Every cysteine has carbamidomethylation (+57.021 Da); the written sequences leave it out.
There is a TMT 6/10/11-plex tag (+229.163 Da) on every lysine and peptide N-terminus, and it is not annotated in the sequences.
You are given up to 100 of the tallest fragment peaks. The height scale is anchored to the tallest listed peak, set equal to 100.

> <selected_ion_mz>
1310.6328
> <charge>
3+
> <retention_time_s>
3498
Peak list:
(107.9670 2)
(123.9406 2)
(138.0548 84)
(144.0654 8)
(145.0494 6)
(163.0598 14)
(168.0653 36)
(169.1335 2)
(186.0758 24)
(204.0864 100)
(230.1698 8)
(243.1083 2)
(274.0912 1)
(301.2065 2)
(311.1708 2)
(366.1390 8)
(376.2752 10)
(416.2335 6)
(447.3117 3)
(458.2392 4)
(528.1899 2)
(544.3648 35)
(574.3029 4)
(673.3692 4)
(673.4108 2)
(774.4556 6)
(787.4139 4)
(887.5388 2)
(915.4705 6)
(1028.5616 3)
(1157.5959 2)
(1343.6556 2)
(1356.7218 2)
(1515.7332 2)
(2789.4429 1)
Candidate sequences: unassigned

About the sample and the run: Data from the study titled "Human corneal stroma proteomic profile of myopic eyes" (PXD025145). The biological material was derived from Homo sapiens. Recorded for this sample: run type: fraction series; material: corneal stroma tissue (surgical lenticule); clinical group: myopia; tmt channels: low myopia (3 pools) and high myopia (3 pools); fraction: fraction 2. The digesting enzyme was trypsin. Instrument: Q Exactive; fragmentation: HCD.